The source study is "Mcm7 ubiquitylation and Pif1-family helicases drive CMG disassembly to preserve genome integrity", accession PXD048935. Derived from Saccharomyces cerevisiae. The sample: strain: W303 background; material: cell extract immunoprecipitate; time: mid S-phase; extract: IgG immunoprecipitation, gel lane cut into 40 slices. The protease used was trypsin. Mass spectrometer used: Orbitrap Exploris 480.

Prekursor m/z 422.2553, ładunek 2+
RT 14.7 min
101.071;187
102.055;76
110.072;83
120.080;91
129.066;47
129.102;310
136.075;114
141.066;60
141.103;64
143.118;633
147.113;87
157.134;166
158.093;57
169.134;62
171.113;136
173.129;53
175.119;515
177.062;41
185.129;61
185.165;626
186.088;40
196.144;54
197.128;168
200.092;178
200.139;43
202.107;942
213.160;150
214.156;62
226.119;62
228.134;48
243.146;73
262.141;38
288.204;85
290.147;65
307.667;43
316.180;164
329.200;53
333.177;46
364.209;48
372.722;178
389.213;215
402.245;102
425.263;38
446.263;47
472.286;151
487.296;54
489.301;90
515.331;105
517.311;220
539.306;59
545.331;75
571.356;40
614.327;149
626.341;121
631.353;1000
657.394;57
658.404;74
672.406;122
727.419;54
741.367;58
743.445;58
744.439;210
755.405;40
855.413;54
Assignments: y5 631.35, a2 185.17, y1 175.12, y4 517.31, y3 389.21, y6 744.44, y6 2+ 372.72, y5 2+ 316.18, b2 213.16, y5-NH3 614.33, int NK 243.15, y2 290.15, y1-NH3 158.09, int IN 228.13, y6-NH3 2+ 364.21, int IN-CO 200.14, y5-NH3 2+ 307.67
Candidate sequences:
- VINKVDR (very high)
Elemental formula: C36H66N12O11
Error: -1.6 ppm
Explained intensity: 41%
Bond coverage: 6 of 6
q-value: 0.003
From protein: Elongation factor 2 (EFT1, P32324)
Precursor neutral mass: 842.496 Da